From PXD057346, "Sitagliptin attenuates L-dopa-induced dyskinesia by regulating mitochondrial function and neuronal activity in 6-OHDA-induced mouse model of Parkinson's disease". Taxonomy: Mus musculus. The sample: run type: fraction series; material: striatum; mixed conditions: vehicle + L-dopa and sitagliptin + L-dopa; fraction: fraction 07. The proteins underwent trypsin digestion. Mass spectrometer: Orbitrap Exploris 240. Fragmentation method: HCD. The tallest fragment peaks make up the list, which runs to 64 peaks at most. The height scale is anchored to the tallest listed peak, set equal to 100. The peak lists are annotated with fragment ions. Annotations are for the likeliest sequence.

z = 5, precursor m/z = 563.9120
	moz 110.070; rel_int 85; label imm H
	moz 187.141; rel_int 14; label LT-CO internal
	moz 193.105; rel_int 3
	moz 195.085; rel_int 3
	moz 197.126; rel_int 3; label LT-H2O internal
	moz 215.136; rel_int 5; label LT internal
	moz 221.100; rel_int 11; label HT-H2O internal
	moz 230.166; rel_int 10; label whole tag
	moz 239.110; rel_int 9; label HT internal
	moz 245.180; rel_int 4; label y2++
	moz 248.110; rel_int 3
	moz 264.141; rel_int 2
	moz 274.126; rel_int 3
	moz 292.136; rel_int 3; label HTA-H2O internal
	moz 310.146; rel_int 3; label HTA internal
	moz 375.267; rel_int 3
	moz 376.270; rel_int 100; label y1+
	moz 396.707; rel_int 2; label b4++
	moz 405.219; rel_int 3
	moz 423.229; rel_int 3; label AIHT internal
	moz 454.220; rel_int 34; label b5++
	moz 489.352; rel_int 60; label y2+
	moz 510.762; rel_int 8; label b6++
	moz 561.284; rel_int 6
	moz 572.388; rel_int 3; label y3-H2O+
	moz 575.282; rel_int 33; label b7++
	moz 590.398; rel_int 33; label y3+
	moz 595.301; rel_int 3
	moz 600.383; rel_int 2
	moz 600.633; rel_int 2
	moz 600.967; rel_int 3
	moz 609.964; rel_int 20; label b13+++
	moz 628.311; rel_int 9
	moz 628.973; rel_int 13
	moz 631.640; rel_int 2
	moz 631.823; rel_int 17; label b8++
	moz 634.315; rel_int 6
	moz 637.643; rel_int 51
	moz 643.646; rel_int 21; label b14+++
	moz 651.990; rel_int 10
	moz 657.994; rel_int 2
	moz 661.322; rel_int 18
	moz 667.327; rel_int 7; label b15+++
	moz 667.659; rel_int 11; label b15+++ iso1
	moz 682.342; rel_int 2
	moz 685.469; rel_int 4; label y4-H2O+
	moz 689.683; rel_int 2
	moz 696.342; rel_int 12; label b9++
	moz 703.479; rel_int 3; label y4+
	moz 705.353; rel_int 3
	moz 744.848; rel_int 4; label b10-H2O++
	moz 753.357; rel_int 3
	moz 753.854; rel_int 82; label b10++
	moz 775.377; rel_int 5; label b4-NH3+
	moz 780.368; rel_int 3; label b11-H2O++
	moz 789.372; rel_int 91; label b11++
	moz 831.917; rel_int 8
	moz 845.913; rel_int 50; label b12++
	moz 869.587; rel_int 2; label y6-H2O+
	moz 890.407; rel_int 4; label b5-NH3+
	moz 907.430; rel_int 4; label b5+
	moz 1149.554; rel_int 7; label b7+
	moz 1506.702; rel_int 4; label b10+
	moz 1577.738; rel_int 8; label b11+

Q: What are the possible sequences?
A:
* [TMT6plex]-RYNEDLELEDAIHTAILTLK[TMT6plex] | confident, 99%

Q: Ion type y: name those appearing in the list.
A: y1, y2, y3 and y4.

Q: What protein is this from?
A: Proteasome subunit alpha type-2 (Psma2, P49722), residues 177 to 196.

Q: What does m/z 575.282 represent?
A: m/z 575.282 is identified as b7++, representing the first 7 residues (RYNEDLE), charge 2+.